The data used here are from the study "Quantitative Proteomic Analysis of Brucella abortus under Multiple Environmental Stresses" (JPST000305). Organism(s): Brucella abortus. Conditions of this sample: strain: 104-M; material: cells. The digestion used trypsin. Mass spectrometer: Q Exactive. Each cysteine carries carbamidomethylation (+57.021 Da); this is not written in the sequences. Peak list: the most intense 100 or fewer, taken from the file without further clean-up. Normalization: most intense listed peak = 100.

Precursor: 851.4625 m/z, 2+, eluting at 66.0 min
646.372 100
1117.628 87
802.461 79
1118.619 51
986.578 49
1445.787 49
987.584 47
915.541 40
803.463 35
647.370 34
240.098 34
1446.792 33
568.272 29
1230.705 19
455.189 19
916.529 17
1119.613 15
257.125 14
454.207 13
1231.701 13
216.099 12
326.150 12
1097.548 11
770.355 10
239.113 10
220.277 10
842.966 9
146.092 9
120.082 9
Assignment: QQSQIMALGVPGIGFR
Chance of being right: 0.90
Modified residues: none; Calculated monoisotopic mass: 1700.9032 Da; Matched intensity: 86%; Bonds covered: 7 of 15; Neutral mass: 1700.910 Da; Stretches of unproven order: S3-Q4, G9-V10, P11-R16
Labelled peaks: 646.37 [y6], 1117.63 [y11], 802.46 [y8], 986.58 [y10], 1445.79 [y14], 987.58 [y10 13C], 915.54 [y9], 803.46 [y8 13C], 647.37 [y6 13C], 240.10 [b2-NH3], 1446.79 [y14 13C], 568.27 [b5-NH3], 1230.71 [y12], 455.19 [b4-NH3], 257.13 [b2], 454.21 [b4-H2O], 1231.70 [y12 13C], 216.10 [internal-QS], 326.15 [b3-H2O], 770.36 [b7-NH3], 239.11 [b2-H2O], 120.08 [Imm-F]